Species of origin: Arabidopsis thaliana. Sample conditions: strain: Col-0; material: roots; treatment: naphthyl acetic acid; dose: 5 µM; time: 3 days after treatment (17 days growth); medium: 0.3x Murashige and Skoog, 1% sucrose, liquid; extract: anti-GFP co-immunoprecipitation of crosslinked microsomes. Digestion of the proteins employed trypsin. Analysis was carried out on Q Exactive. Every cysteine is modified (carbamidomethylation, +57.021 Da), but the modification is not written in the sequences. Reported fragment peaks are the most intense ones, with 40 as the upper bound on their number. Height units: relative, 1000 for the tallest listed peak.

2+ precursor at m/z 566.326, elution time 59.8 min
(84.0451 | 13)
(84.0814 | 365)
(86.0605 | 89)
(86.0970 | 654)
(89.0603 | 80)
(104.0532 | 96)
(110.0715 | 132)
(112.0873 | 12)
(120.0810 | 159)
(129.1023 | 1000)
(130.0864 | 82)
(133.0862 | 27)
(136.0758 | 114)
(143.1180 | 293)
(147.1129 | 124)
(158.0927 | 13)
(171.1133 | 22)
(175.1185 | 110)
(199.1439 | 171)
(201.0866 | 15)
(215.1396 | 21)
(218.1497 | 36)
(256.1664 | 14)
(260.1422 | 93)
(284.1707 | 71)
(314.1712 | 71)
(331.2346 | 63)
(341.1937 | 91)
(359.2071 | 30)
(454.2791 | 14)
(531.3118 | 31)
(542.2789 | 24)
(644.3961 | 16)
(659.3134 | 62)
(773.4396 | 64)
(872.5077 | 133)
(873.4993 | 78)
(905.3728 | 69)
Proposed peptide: MKVEIAELAK
Estimated probability: 0.99
Mods: none | Monoisotopic mass: 1130.6369 Da | Explained intensity: 63% | Bond coverage: 7 of 9 | Precursor neutral mass: 1130.637 Da | Order not fixed by the main ion series: M1-K2, A6-E7
What each peak is:
(84.0451 | 13) [imm. E-H2O]
(84.0814 | 365) [imm. K-NH3]
(86.0605 | 89) [n/a]
(86.0970 | 654) [imm. L/I]
(89.0603 | 80) [n/a]
(104.0532 | 96) [imm. M]
(110.0715 | 132) [n/a]
(112.0873 | 12) [n/a]
(120.0810 | 159) [n/a]
(129.1023 | 1000) [y1-H2O+]
(130.0864 | 82) [y1-NH3+]
(133.0862 | 27) [n/a]
(136.0758 | 114) [n/a]
(143.1180 | 293) [n/a]
(147.1129 | 124) [y1+]
(158.0927 | 13) [n/a]
(171.1133 | 22) [n/a]
(175.1185 | 110) [n/a]
(199.1439 | 171) [n/a]
(201.0866 | 15) [n/a]
(215.1396 | 21) [n/a]
(218.1497 | 36) [y2+]
(256.1664 | 14) [n/a]
(260.1422 | 93) [b2+]
(284.1707 | 71) [n/a]
(314.1712 | 71) [int. EIA]
(331.2346 | 63) [y3+]
(341.1937 | 91) [n/a]
(359.2071 | 30) [b3+]
(454.2791 | 14) [n/a]
(531.3118 | 31) [y5+]
(542.2789 | 24) [n/a]
(644.3961 | 16) [y6+]
(659.3134 | 62) [n/a]
(773.4396 | 64) [y7+]
(872.5077 | 133) [y8+]
(873.4993 | 78) [n/a]
(905.3728 | 69) [n/a]